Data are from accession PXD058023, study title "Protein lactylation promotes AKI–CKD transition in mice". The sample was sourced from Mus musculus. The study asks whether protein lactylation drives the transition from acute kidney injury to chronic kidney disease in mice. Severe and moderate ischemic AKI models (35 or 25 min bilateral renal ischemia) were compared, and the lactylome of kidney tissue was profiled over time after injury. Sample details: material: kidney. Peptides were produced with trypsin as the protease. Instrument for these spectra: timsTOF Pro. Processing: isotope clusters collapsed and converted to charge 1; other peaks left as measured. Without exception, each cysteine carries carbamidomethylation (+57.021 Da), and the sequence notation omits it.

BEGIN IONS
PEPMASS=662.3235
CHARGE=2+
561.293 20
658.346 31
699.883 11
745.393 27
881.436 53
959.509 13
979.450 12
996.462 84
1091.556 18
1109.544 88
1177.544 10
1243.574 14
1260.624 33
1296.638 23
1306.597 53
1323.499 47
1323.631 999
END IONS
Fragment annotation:
881.436 y7+
996.462 y8+ +D
1109.544 y9+ +I
1177.544 b10+
979.450 y8-NH3+
1091.556 y9-H2O+
Best candidate: DVIDGGDQYK[hydroxyisobutyryl]K
Match probability: 35%